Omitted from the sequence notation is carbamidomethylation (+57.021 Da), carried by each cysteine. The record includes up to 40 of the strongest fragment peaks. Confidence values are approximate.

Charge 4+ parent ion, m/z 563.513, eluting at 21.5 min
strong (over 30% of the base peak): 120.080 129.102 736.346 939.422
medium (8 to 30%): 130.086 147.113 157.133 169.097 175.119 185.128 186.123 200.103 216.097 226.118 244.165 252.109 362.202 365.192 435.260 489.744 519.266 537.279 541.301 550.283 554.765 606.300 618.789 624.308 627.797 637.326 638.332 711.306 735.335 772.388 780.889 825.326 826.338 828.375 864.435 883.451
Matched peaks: 120.080: imm F; 129.102: y1-H2O; 130.086: y1-NH3; 147.113: y1; 362.202: y3; 365.192: b3; 489.744: y9²⁺; 519.266: b5-H2O; 537.279: b5; 550.283: y5; 554.765: y10-NH3²⁺; 606.300: b6-H2O; 618.789: y11-H2O²⁺; 624.308: b6; 627.797: y11²⁺; 735.335: b7-H2O; 736.346: y7; 864.435: y8
Likeliest peptide: INHTASENEEFNKGESTSQK isolated at M+1
Confidence: fairly confident, 90%
Mods: none
Elemental formula: C92H144N28O38
Calculated monoisotopic mass: 2249.0196 Da
Intensity explained: 55%
Protein: Sentrin-specific protease 6 (SENP6, Q9GZR1)
Protein positions: 864-883
Protein's organism: Homo sapiens
Precursor neutral mass: 2250.023 Da (M+1 peak)

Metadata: Source species: Homo sapiens. The sample: clinical group: histologically normal; time: adult; material: B cells; extract: basic reversed-phase peptide fractionation; method: basic reversed-phase fractionation, LTQ Orbitrap Elite; fraction: 12. The proteins underwent trypsin digestion. Fragment ions were generated by HCD.